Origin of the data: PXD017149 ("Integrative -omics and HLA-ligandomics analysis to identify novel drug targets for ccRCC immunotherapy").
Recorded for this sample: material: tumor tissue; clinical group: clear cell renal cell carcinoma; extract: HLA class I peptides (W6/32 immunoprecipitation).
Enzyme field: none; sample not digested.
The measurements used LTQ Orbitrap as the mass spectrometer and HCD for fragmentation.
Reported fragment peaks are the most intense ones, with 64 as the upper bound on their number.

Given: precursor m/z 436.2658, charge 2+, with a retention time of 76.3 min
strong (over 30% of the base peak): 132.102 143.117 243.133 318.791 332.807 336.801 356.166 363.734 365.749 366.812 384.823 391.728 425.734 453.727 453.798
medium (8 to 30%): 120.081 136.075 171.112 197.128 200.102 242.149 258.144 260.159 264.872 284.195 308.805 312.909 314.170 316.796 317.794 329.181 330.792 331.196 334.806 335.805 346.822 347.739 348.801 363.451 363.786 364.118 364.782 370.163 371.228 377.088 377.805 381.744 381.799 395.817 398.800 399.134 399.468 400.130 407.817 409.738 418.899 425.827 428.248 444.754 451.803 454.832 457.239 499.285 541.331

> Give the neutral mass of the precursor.
(m/z − 1.00728) × 2 = 870.517 Da.

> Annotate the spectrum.
* 132.102 = y1
* 260.159 = y2
* 331.196 = y3
* 171.112 = b2
* 284.195 = b3
* 371.228 = b4
* 428.248 = b5
* 541.331 = b6
* 242.149 = y2-18
* 243.133 = y2-17
* 314.170 = y3-17
* 143.117 = a2

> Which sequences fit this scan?
GLISGLAQL 95%

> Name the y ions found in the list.
y1, y2 and y3.

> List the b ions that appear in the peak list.
b2, b3, b4, b5 and b6.

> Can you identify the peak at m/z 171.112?
The peak at m/z 171.112 is b2: the first 2 residues (GL), charge 1+.

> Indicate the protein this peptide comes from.
Ferroportin (SLC40A1, Q9NP59), residues 373 to 381.